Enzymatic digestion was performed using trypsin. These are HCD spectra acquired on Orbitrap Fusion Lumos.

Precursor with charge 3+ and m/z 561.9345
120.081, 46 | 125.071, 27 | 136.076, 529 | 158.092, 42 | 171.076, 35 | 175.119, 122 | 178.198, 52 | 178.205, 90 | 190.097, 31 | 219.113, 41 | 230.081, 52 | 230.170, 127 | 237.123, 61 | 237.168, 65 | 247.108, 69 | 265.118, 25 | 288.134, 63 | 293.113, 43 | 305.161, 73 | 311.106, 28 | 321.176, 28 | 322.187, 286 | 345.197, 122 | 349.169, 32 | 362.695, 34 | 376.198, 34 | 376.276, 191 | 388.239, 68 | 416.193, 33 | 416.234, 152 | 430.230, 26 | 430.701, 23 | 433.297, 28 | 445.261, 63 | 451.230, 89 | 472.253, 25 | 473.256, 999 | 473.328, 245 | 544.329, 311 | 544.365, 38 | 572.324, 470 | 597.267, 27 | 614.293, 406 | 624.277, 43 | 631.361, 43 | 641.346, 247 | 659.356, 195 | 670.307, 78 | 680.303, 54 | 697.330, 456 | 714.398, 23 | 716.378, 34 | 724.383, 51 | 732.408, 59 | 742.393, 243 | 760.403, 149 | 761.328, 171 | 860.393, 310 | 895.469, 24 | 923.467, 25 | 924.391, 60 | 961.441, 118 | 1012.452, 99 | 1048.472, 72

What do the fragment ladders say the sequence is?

Given a precursor m/z of 561.9345 and a charge of 3+, the neutral mass equals 1682.782 Da.

y ions in order from the C-terminus, measured from water plus a proton (19.018):
y1 175.119: +156.101 = R
y2 322.187: +147.068 = F
y3 451.230: +129.043 = E
y4 614.293: +163.063 = Y
y5 761.328: +147.035 = M(+15.99)
y6 924.391: +163.063 = Y
From the final y ion to the whole peptide (MH+): 759.40 = a stretch that the mass alone does not identify

b series, reading in from the N-terminus, initial value a proton (1.007):
b1 345.197: +344.190 = D with the terminal +229.16
b2 416.234: +71.037 = A
b3 473.256: +57.022 = G
b4 572.324: +99.068 = V
b5 659.356: +87.032 = S
b6 760.403: +101.047 = T
b7 923.467: +163.064 = Y

The matched peptide is (tmt)-DAGVSTYM(ox)YEFR, calculated mass 1682.781 Da.

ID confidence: 0.99
Peak annotations: 120.081 is immonium F, 136.076 is immonium Y, 158.092 is y(1)-17, 175.119 is y(1), 230.170 is tag ion, 237.123 is internal TY-28, 247.108 is internal TY-18, 265.118 is internal TY, 293.113 is internal YE, 305.161 is y(2)-17, 311.106 is internal YM(ox), 322.187 is y(2), 345.197 is b(1), 388.239 is a(2), 416.234 is b(2), 445.261 is a(3), 451.230 is y(3), 473.256 is b(3), 544.329 is a(4), 572.324 is b(4), 597.267 is y(4)-17, 614.293 is y(4), 631.361 is a(5), 641.346 is b(5)-18, 659.356 is b(5), 670.307 is y(11)^2, 697.330 is y(5)-64, 732.408 is a(6), 742.393 is b(6)-18, 760.403 is b(6), 761.328 is y(5), 860.393 is y(6)-64, 895.469 is a(7), 923.467 is b(7), 924.391 is y(6), 961.441 is y(7)-64, 1048.472 is y(8)-64